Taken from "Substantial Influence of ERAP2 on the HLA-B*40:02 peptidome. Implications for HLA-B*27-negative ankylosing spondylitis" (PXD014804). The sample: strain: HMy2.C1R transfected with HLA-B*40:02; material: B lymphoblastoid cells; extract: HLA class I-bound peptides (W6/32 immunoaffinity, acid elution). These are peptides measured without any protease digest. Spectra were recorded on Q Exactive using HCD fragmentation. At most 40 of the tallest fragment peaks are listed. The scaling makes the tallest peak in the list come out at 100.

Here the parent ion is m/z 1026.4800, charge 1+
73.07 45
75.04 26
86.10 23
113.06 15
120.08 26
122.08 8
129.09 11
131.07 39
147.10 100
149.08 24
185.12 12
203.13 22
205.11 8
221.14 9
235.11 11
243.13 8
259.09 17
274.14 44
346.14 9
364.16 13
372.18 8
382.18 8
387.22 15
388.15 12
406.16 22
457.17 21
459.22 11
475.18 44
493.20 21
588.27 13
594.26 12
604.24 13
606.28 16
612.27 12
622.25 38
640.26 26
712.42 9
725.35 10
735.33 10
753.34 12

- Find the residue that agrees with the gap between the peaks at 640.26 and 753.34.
  The gap is 113.08, which matches leucine or isoleucine (L/I), residue mass 113.08.

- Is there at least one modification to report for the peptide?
  No reportable modification.

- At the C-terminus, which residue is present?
  Residue: alanine (A).

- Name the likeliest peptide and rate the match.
  - EEFSFIPSA (confidence 99%)

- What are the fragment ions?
  86.10 L/I immonium | 120.08 F immonium | 259.09 b2 | 274.14 y3 | 364.16 internal-FSF-H2O | 382.18 internal-FSF | 387.22 y4 | 406.16 b3 | 475.18 b4-H2O | 612.27 a5 | 622.25 b5-H2O | 640.26 b5 | 725.35 a6 | 735.33 b6-H2O | 753.34 b6

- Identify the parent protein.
  Cyclin-dependent kinase 12 (CDK12, Q9NYV4), residues 984 to 992.

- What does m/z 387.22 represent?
  The ion y4 accounts for m/z 387.22: the last 4 residues (IPSA), charge 1+.